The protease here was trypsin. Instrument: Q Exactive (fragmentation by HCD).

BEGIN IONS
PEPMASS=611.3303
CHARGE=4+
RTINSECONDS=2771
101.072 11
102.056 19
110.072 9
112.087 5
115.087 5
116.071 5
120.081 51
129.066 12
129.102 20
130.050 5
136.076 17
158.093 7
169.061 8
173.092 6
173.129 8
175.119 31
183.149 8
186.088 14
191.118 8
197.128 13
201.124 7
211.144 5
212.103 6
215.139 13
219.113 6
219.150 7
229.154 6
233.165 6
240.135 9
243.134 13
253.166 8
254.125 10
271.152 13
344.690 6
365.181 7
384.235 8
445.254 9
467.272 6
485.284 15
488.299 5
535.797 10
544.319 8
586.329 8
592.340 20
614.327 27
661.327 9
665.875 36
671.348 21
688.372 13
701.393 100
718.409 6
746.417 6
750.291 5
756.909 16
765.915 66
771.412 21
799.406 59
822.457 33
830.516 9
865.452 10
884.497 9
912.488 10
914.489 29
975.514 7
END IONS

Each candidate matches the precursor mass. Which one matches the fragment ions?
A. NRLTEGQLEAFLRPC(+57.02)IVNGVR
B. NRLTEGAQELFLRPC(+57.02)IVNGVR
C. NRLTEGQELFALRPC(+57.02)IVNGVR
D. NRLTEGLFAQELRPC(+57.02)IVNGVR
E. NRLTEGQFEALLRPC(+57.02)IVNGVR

It is A, NRLTEGQLEAFLRPC(+57.02)IVNGVR.

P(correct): 99%
Fragment annotation:
175.119  y1
445.254  y4
544.319  y5
914.489  y8
535.797  y9++
592.340  y10++
665.875  y11++
701.393  y12++
765.915  y13++
822.457  y14++
271.152  b2
384.235  b3
485.284  b4
614.327  b5
671.348  b6
799.406  b7
912.488  b8
158.093  y1-NH3
756.909  y13-H2O++
254.125  b2-NH3
467.272  b4-H2O
586.329  a5
771.412  a7
884.497  a8
186.088  int GQ
191.118  int AF-CO
197.128  int LT-H2O
215.139  int LT
219.113  int AF
243.134  int LE
488.299  int AFLR
101.072  immonium Q
102.056  immonium E
112.087  immonium R-NH3
120.081  immonium F